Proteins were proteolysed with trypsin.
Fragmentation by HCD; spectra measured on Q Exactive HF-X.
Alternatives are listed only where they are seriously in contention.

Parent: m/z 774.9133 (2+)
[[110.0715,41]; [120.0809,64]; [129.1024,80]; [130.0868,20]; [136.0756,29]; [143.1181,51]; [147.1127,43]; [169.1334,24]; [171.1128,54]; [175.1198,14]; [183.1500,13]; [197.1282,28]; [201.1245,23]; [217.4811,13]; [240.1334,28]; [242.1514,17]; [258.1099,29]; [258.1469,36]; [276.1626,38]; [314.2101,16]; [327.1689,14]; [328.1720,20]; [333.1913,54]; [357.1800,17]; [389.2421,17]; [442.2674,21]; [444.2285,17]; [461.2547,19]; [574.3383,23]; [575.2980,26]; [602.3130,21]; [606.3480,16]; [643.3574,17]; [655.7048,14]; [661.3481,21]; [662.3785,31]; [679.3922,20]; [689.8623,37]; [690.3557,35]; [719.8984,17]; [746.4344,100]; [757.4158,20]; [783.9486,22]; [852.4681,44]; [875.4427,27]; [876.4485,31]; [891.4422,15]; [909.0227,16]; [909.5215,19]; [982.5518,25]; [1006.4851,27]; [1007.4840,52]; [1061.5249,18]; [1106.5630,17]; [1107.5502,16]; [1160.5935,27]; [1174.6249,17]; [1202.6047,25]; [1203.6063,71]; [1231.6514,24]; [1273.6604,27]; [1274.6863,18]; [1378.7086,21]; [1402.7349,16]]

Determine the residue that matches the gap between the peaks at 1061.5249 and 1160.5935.
The difference is 99.0686, which corresponds to valine (V), residue mass 99.0684.

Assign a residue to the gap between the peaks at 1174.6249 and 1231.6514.
Spacing 57.0265 -> glycine (G), residue mass 57.0215.

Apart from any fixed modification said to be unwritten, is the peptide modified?
None to report.

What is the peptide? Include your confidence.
{"AVFGGWTRGEVIEK": "99%"}

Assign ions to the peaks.
147.1127 y1, 389.2421 y3, 1174.6249 y10, 1231.6514 y11, 1378.7086 y12, 689.8623 y12++, 171.1128 b2, 875.4427 b8, 1061.5249 b10, 1160.5935 b11, 1273.6604 b12, 1402.7349 b13, 129.1024 y1-H2O, 130.0868 y1-NH3, 258.1469 y2-H2O, 143.1181 a2, 120.0809 imm F

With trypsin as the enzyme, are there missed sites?
The missed-cleavage count is 1, with no cut after R8.

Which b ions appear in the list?
b2, b8, b10, b11, b12 and b13.

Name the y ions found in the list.
y1, y3, y10, y11 and y12.

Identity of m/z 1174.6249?
At m/z 1174.6249 the ion is y10, which denotes the last 10 residues (GWTRGEVIEK), charge 1+.